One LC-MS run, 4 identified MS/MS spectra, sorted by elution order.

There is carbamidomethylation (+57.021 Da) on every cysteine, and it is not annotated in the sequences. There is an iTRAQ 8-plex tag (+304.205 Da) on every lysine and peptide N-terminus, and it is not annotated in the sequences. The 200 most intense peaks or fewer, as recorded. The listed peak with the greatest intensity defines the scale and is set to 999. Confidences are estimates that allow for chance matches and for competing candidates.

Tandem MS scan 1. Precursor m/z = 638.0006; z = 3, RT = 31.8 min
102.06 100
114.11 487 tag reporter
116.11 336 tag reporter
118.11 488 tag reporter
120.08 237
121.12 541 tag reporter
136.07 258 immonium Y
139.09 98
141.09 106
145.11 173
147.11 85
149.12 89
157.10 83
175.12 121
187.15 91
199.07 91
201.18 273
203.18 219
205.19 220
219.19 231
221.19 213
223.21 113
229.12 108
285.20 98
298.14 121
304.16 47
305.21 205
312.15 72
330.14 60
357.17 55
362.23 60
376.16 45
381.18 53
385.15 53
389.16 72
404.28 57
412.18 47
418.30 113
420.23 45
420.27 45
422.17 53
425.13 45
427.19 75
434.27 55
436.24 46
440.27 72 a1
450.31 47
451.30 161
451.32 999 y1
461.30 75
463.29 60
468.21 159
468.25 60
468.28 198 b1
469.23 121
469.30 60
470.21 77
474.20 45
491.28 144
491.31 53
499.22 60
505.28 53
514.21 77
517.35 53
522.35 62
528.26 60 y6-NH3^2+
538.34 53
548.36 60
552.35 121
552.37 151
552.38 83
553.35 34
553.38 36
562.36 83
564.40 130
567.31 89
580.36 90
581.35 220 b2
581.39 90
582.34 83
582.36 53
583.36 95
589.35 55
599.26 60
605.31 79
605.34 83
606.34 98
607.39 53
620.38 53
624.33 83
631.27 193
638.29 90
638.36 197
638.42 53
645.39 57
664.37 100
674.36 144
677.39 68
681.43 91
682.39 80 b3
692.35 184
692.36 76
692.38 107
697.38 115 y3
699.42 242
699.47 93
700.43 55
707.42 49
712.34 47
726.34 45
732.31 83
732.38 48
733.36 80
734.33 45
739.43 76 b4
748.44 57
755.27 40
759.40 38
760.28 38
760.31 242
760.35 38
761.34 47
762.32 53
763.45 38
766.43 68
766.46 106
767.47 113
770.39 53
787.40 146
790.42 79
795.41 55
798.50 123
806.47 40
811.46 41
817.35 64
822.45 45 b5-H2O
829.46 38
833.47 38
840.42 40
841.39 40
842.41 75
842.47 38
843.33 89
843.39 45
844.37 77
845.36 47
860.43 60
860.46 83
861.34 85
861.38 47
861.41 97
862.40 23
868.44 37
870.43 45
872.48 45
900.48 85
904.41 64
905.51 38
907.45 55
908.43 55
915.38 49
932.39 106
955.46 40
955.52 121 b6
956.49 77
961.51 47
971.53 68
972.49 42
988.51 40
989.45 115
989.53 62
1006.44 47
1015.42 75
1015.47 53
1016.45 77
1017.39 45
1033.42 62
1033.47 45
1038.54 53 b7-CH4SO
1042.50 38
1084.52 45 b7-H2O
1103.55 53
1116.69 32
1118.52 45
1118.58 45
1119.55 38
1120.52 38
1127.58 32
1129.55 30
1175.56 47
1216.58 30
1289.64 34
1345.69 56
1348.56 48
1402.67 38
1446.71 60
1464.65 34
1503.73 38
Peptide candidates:
#1 YITGTDM[+15.9949]LDMK: highly likely
Modifications: oxidation on M7
Species: Felis catus

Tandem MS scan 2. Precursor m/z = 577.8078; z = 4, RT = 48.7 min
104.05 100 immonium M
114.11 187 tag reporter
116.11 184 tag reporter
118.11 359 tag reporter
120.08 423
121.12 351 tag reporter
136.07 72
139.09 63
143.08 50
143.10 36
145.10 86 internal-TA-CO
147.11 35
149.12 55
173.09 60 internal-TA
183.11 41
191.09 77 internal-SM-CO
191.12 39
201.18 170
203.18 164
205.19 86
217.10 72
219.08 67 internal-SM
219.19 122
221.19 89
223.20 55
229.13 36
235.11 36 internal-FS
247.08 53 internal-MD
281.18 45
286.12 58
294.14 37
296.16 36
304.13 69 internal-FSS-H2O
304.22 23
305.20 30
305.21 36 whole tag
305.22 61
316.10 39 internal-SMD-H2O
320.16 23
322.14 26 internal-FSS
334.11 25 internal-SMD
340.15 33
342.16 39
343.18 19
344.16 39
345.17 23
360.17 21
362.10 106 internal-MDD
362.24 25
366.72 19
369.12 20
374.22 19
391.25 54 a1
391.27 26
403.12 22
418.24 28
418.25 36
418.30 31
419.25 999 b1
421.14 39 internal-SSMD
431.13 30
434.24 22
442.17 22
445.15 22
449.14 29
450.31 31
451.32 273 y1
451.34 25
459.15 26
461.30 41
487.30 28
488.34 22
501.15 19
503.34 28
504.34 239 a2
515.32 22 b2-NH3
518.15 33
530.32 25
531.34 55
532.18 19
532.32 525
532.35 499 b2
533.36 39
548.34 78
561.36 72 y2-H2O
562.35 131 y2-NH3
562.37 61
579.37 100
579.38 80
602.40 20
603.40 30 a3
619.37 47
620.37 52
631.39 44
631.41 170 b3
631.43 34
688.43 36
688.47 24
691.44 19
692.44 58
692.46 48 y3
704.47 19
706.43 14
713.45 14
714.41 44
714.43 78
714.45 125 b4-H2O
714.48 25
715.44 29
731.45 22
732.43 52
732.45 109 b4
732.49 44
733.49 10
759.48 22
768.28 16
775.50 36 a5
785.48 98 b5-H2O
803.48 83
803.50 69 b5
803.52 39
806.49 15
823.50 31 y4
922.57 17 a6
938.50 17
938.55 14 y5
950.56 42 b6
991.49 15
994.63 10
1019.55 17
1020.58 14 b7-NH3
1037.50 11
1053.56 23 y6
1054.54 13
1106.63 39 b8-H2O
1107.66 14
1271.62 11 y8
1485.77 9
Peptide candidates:
#1 NLVTAFSSMDDMLQK: almost certain
Modifications: only the fixed ones
Species: Felis catus

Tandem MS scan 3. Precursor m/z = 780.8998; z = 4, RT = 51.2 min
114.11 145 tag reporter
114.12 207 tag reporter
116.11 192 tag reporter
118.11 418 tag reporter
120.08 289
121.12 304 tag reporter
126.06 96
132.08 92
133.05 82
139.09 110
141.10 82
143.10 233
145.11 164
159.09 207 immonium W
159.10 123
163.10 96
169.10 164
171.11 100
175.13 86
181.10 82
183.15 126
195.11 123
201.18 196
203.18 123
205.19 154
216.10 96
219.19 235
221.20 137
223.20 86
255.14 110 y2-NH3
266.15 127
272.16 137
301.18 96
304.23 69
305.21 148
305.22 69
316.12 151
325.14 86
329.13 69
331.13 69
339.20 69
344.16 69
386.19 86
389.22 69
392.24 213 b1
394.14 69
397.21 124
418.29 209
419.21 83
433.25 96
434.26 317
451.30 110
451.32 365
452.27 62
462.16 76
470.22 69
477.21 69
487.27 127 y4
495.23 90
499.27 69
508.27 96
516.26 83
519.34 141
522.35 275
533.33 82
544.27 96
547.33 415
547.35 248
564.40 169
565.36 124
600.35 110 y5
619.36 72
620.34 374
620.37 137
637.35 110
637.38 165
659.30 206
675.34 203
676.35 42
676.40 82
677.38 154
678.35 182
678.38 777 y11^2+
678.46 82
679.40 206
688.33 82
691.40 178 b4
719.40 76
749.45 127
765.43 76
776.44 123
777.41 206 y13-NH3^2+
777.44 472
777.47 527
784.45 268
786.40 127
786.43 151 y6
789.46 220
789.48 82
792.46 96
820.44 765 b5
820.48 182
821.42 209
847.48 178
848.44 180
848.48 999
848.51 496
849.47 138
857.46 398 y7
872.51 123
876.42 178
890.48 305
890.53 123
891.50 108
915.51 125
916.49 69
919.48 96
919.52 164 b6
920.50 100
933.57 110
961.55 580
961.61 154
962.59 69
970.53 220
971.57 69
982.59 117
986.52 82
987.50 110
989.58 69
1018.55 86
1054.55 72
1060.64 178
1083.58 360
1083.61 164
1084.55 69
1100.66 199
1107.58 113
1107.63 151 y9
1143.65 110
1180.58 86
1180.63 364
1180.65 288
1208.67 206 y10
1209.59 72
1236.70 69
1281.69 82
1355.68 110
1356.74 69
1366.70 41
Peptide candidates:
#1 SIDAEVVACSVDSQFTHLAWINTPR: highly likely
Modifications: only the fixed ones
Species: Felis catus

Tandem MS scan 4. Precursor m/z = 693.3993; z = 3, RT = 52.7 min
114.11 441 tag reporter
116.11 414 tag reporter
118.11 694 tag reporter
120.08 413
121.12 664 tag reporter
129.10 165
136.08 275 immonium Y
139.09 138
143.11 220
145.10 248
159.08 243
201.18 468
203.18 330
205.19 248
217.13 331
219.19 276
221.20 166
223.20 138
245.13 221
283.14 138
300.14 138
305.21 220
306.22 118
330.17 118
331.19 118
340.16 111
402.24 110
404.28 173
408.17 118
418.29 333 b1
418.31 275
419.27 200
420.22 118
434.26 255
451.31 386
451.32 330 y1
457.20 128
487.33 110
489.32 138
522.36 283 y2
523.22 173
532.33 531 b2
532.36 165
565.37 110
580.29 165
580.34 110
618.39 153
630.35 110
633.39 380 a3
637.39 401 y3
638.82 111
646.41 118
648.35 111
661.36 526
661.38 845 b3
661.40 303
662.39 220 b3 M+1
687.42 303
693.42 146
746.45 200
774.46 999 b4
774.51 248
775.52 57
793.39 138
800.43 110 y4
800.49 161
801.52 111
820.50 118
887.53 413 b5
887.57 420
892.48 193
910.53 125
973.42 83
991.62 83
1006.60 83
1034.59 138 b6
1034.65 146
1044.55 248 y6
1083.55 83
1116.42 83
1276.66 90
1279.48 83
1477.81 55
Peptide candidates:
#1 LNEILFPFYDAK: almost certain
Modifications: only the fixed ones
Species: Felis catus

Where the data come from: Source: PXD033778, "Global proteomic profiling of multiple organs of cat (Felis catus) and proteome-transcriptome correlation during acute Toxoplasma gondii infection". The sample derives from Felis catus. Cats were orally infected with Toxoplasma gondii PRU cysts or given PBS, and six organs were harvested on day 7 post-infection. iTRAQ 8-plex proteomics compared infected and control cats in each organ. Experimental condition: time: 7 days post-infection. The digesting enzyme was trypsin. The instrument was TripleTOF 5600.